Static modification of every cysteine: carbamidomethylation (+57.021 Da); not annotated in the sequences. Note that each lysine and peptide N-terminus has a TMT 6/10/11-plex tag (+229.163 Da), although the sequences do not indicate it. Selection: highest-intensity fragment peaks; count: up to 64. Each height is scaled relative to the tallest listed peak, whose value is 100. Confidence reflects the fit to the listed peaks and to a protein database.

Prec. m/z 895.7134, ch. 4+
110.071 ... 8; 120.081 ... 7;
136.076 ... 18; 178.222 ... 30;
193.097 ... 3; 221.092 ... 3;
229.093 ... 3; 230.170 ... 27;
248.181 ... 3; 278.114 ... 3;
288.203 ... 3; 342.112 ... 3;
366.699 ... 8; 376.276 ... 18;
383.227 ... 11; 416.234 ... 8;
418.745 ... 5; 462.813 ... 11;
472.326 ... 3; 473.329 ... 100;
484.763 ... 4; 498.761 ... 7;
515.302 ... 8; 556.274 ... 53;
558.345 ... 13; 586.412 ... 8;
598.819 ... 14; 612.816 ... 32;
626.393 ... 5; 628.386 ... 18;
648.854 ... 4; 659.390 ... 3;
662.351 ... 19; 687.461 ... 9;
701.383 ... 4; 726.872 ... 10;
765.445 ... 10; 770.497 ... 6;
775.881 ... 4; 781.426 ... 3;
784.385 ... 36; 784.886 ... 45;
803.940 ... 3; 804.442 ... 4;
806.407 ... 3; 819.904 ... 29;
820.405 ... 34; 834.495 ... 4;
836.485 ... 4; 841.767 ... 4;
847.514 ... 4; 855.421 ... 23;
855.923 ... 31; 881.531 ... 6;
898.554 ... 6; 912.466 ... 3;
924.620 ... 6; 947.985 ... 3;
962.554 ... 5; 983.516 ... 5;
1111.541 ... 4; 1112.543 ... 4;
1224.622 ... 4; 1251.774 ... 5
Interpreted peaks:
110.071 imm. H
136.076 imm. Y
193.097 internal-YG-CO
221.092 internal-YG
229.093 internal-NN
230.170 whole tag
278.114 internal-YN
376.276 y1
383.227 b5^2
416.234 b2
418.745 b6^2
473.329 y2
498.761 b7^2
515.302 b3
556.274 b8^2
586.412 y3
612.816 b9^2
628.386 b4
662.351 b10^2
687.461 y4
726.872 b11^2
765.445 b5
770.497 y5-CH4SO
784.385 b12^2
784.886 b12^2 iso1
819.904 b13^2
820.405 b13^2 iso1
834.495 y5
836.485 b6
855.421 b14^2
855.923 b14^2 iso1
898.554 y6-CH4SO
962.554 y6
1111.541 b8
1112.543 b8 iso1
1224.622 b9
Likeliest peptide: ADVIHACDIVEDAAIAYGYNNIQM[Oxidation]TLPK, firm
Mods: oxidation on M24
Error: +2.5 ppm
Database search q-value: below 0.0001
Source protein: Phenylalanine--tRNA ligase beta subunit (Farsb, Q9WUA2)

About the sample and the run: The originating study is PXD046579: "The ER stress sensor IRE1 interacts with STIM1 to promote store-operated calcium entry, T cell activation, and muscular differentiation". Source species: Mus musculus. Conditions of this sample: strain: mouse embryonic fibroblasts; material: cells; medium: 25 mM glucose medium; extract: Fe-NTA phosphopeptide enrichment; mixed genotypes: IRE1 knockout and IRE1 knockout with IRE1-HA re-expression. Protease used: trypsin. How were the spectra acquired? On Orbitrap Fusion Lumos, using HCD.